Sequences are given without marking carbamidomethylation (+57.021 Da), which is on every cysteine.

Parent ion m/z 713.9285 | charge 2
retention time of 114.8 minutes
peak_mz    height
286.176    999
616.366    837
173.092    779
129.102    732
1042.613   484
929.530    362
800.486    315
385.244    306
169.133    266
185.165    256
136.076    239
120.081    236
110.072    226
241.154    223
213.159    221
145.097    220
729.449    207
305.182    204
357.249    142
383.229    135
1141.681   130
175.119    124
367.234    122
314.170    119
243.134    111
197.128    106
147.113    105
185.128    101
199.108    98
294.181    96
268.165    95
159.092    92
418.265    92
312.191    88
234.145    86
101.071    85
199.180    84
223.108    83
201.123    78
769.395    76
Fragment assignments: y1-H2O = 129.10; a2 = 145.10; y1 = 147.11; b2 = 173.09; internal AL = 185.13; internal LV-CO = 185.17; internal PT = 199.11; internal LV = 213.16; y2 = 234.15; internal LE = 243.13; b3-H2O = 268.17; b3 = 286.18; internal LPT-H2O = 294.18; y3 = 305.18; internal LPT = 312.19; internal LEA = 314.17; a4 = 357.25; b4-H2O = 367.23; internal ALPT = 383.23; b4 = 385.24; y4 = 418.27; y6 = 616.37; y7 = 729.45; y8 = 800.49; y9 = 929.53; y10 = 1042.61; y11 = 1141.68
Leading candidate: TALVLEALPTIASK (confidence 99%)
Mods: none; Precursor error: -1.3 ppm; Share of listed intensity explained: 80%; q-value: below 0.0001; Organism: Dicentrarchus labrax; Precursor neutral mass: 1425.842 Da; Order taken from the database: T1-A2, P9-T10

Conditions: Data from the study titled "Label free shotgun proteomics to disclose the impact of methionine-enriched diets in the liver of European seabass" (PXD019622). Sample species: Dicentrarchus labrax. The sample: material: liver; time: 85 days of feeding. Digest: trypsin. Recorded on Q Exactive.